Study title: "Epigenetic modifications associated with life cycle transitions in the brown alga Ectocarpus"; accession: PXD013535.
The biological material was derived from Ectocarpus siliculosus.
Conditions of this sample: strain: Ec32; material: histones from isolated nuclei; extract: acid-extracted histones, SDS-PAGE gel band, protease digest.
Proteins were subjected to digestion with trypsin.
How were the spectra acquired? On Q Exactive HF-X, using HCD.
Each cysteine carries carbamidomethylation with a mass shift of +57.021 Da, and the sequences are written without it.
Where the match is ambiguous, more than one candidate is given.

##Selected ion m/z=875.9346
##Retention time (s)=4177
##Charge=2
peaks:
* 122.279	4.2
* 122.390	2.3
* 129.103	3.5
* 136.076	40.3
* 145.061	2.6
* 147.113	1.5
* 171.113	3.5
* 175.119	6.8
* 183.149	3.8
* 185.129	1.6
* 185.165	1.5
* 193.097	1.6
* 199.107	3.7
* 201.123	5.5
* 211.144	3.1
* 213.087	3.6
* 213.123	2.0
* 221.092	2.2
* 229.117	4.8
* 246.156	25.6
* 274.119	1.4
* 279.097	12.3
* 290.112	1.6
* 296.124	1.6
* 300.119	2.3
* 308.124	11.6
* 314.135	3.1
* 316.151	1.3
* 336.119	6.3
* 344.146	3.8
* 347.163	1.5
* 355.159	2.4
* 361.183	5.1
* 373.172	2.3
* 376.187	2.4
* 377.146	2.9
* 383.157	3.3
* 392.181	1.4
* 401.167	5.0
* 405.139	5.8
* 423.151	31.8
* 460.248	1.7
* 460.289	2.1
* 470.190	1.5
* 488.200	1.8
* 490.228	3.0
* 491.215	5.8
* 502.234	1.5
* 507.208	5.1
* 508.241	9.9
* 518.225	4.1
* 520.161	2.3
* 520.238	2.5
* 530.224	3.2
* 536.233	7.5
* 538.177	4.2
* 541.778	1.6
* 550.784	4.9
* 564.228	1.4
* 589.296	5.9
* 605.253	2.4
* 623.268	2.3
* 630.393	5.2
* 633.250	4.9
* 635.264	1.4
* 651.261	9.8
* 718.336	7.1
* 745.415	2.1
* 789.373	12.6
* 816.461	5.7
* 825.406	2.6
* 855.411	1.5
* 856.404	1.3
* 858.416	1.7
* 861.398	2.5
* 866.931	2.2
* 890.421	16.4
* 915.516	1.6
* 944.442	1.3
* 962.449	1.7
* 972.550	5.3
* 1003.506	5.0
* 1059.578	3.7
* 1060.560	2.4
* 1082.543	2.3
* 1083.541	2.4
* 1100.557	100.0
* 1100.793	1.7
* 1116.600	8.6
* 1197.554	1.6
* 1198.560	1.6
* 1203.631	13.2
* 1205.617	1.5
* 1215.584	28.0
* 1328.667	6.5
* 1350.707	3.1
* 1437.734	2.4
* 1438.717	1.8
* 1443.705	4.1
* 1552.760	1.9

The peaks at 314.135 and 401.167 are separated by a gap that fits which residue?
Between the peaks lies a gap of 87.032, matching serine (S), for which the residue mass is 87.032.

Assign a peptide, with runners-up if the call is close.
  TPDSFSGSGVADAVATLR: 99%

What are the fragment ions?
- 1203.631: y13
- 1116.600: y12
- 175.119: y1
- 816.461: y8
- 972.550: y10
- 630.393: y6
- 401.167: b4
- 1059.578: y11
- 199.107: b2
- 171.113: a2
- 383.157: b4-H2O
- 530.224: b5-H2O
- 314.135: b3
- 1350.707: y14
- 825.406: y17 2+
- 1437.734: y15
- 373.172: a4
- 866.931: precursor-H2O 2+
- 460.289: y4
- 745.415: y7
- 1552.760: y16
- 915.516: y9
- 296.124: b3-H2O
- 635.264: b6
Probable co-eluting peptide: SGYDLDPLTAEEVDAR (2+, m/z 875.91): b2 145.061, y2 246.156, b3 308.124, y3 361.183, b4 423.151, y4 460.248, b5 536.233, y5 589.296, b6 651.261, y6 718.336, y7 789.373, b8 861.398, y8 890.421, b9 962.449, y9 1003.506, y10 1100.557, y11 1215.584, y12 1328.667, y13 1443.705